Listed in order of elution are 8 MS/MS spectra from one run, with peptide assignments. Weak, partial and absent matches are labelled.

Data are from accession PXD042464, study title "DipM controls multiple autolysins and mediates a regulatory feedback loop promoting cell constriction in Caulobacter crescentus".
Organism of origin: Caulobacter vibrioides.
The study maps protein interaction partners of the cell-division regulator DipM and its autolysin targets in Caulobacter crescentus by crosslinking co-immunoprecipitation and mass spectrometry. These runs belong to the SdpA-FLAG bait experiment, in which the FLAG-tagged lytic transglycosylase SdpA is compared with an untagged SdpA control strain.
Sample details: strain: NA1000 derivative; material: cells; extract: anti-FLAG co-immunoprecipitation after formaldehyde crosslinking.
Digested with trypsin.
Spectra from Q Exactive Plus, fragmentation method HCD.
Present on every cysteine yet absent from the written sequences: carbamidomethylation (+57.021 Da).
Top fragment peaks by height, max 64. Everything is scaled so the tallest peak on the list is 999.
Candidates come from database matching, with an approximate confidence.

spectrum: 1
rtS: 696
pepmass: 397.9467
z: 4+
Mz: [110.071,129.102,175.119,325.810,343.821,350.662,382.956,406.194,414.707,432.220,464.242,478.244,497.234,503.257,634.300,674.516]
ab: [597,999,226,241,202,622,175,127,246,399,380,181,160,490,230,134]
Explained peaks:
H immonium 110.071
y5 503.257
y4 432.220
y6 634.300
y1 175.119
b8^2 478.244
y13^3 497.234
Candidate peptides:
- VKFRDDGHMAGAER 90%
Modifications: none; Mass error: +0.1 ppm; Species: Caulobacter vibrioides; Observed mass: 1587.758 Da

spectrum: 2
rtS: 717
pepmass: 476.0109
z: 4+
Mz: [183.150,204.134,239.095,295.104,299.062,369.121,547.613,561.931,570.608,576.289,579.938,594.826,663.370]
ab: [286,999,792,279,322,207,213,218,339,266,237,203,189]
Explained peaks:
y2 204.134
y6 576.289
b12^2 663.370
Candidate peptides:
- KVLEDKIGPAHHVSADGK 60%
Observed mass: 1900.014 Da

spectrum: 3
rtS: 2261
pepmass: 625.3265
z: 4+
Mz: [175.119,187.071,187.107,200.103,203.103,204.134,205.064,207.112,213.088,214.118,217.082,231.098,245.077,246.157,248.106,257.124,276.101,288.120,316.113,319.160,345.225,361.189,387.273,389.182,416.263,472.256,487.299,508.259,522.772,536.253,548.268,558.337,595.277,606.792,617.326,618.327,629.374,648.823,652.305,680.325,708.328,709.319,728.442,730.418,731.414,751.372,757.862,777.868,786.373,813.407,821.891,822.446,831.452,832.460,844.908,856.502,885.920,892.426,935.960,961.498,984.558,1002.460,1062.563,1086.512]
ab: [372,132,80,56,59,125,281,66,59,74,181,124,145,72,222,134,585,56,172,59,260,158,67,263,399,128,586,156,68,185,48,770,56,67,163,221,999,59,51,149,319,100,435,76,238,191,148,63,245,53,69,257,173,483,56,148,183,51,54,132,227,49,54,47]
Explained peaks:
y7 629.374
y6 558.337
y5 487.299
y8 728.442
y4 416.263
y1 175.119
b14^2 708.328
y3 345.225
b16^2 786.373
y11 984.558
b7 751.372
b18^2 885.920
y9 856.502
b15^2 757.862
GAQ internal 257.124
VS internal 187.107
GVG internal 214.118
y2 246.157
b17^2 821.891
b12-18^2 606.792
b16-17^2 777.868
b5 595.277
AQ internal 200.103
b6 652.305
b17^3 548.268
b10 1086.512
Candidate peptides:
- HKDVDGVSFTGSQGVGAQVAAAAVAR 99%
Modifications: none; Mass error: +3.8 ppm; Species: Caulobacter vibrioides; Observed mass: 2497.277 Da
Probable second peptide in the scan: ADTETLDDLVR, 2+, precursor 624.31. Ions: b2 187.071, b3 288.120, y3 387.273, y5 617.326, y7 831.452

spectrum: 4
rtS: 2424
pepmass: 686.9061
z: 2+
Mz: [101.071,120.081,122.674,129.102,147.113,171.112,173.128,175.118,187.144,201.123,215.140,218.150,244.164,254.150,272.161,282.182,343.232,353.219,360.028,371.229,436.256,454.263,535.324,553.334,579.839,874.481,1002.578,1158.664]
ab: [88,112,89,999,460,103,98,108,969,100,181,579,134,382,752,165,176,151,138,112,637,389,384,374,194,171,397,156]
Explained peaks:
y1-18 129.102
a2 187.144
b3 272.161
y2 218.150
y1 147.113
y9 1002.578
b3-18 254.150
y11^2 579.839
b2 215.140
a4 343.232
y8 874.481
y11 1158.664
b4-18 353.219
a3 244.164
b4 371.229
IG internal 171.112
y2-17 201.123
Candidate peptides:
- TIGVKEIESVVAK 99%
Modifications: none; Mass error: +0.2 ppm; Species: Caulobacter vibrioides; Observed mass: 1371.798 Da

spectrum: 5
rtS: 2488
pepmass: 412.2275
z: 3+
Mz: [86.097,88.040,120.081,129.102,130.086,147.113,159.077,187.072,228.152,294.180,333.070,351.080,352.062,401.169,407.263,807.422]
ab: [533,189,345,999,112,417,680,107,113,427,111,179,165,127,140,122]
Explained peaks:
y1-18 129.102
a2 159.077
L/I immonium 86.097
y2 294.180
y1 147.113
F immonium 120.081
a1 88.040
y3 407.263
DADV internal 401.169
y7 807.422
y1-17 130.086
b2 187.072
Candidate peptides:
- DALKDADVLFK 99%
Modifications: none; Mass error: +0.1 ppm; Species: Caulobacter vibrioides; Observed mass: 1233.661 Da

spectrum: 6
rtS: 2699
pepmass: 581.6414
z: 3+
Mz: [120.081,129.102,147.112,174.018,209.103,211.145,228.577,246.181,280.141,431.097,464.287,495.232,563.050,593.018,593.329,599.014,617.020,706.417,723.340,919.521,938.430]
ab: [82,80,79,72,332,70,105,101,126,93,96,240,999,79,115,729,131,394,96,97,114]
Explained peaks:
y6 706.417
b2 209.103
b5 495.232
b3 280.141
y5 593.329
b10 938.430
y2 246.181
y9 919.521
y4 464.287
b7 723.340
F immonium 120.081
y1-18 129.102
y1 147.112
Candidate peptides:
- AHASQLDTGGVLEFAVK 99%
Modifications: none; Mass error: +1.4 ppm; Species: Caulobacter vibrioides; Observed mass: 1741.902 Da

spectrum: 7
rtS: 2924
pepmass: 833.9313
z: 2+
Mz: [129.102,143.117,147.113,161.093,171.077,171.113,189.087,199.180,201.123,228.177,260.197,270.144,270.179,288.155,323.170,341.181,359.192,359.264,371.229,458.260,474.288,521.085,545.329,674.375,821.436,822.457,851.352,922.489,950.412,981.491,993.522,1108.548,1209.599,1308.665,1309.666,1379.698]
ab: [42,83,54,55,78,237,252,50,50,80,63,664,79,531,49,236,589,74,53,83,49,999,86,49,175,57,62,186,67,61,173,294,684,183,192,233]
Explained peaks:
y11 1209.599
b3-18 270.144
b4 359.192
b3 288.155
y10 1108.548
b2 189.087
VA internal 171.113
b4-18 341.181
y13 1379.698
y12 iso1 1309.666
y8 922.489
y12 1308.665
y7 821.436
y9 993.522
y5 545.329
VA-28 internal 143.117
b5 458.260
VAV internal 270.179
b2-18 171.077
y3 359.264
y2 260.197
a2 161.093
y1 147.113
TVAV internal 371.229
TV internal 201.123
y6 674.375
y4 474.288
y1-18 129.102
Candidate peptides:
- STVAVTDATFEADVLK 99%
Modifications: none; Mass error: +1.1 ppm; Species: Caulobacter vibrioides; Observed mass: 1665.848 Da

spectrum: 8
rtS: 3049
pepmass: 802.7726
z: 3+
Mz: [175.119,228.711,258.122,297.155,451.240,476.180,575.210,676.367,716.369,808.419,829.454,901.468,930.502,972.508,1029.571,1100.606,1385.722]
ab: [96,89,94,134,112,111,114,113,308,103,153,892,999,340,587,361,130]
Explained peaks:
y8 901.468
y9 972.508
APQ internal 297.155
y13 1385.722
y6 676.367
y8^2 451.240
b8-17 808.419
y1 175.119
Candidate peptides:
- LAGELLNNPVQVSVAPQATTVER 60%
Observed mass: 2405.296 Da